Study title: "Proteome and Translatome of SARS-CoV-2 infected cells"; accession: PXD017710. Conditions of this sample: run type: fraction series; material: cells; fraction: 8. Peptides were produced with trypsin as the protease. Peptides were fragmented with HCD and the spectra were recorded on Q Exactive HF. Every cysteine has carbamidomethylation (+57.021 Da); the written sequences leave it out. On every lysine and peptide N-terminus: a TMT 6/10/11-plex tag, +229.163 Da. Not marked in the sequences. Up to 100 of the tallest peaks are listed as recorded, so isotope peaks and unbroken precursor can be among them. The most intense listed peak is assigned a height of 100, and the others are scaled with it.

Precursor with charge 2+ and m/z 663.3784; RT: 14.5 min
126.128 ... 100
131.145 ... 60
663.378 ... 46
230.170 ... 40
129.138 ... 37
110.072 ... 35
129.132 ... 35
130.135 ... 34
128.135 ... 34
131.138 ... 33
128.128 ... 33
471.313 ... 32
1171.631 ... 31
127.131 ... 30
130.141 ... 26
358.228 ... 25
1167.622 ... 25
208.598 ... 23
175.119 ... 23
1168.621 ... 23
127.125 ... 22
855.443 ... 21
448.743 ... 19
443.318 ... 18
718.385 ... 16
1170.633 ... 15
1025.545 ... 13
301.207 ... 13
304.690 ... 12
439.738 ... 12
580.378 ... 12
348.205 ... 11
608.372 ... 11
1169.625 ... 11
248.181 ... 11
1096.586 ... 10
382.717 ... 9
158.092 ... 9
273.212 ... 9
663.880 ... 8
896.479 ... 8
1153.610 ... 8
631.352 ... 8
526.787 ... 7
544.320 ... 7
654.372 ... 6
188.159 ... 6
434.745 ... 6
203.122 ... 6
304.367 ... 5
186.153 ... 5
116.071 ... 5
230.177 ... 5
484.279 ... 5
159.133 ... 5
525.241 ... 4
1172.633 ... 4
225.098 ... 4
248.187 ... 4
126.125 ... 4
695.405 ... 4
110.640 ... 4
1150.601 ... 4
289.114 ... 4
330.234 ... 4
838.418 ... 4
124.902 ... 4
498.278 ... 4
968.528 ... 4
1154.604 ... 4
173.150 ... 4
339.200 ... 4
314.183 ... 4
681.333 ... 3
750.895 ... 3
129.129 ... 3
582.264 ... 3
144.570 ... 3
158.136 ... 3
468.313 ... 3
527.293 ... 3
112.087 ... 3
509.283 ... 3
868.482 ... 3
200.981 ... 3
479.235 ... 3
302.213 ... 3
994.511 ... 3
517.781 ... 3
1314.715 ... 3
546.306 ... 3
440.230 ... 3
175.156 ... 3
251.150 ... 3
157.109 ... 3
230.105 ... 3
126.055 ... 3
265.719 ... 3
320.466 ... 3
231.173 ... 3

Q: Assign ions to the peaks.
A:
175.12 y1 +R
544.32 y5
631.35 y6 +S
718.39 y7 +S
855.44 y8 +H
968.53 y9 +I
1025.55 y10 +G
301.21 b1 +A
358.23 b2 +G
471.31 b3 +I
608.37 b4 +H
695.41 b5 +S
348.21 b5(2+)
896.48 b7 +SN
448.74 b7(2+)
498.28 b8(2+) +V
526.79 b9(2+) +G
157.11 y1-H2O
158.09 y1-NH3
314.18 y3-NH3
838.42 y8-NH3
339.20 b5-H2O(2+)
382.72 b6-H2O(2+)
439.74 b7-H2O(2+)
440.23 b7-NH3(2+)
517.78 b9-H2O(2+)
273.21 a1
330.23 a2
443.32 a3
580.38 a4
868.48 a7
654.37 parent-H2O(2+)
663.38 parent(2+)
225.10 int. HS
251.15 int. IH
289.11 int. SSN
110.07 imm(H)
112.09 imm(R-NH3)
230.17 intact tag
126.13 tag reporter
126.13 tag reporter
127.13 tag reporter
127.13 tag reporter
128.13 tag reporter
128.14 tag reporter
129.13 tag reporter
129.13 tag reporter
129.14 tag reporter
130.14 tag reporter
130.14 tag reporter
131.14 tag reporter
131.15 tag reporter
231.17 intact tag+i
302.21 b1+i
527.29 b9(2+)+i
663.88 parent(2+)+i

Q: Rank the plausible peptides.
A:
1. AGIHSSNVGVR: confident, 99%

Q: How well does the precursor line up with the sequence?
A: The expected m/z is 663.3780, making the error +0.6 ppm.

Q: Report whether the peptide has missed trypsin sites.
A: Zero missed sites.

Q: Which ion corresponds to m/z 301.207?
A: m/z 301.207 is labelled b1, which refers to the first residue (A), charge 1+.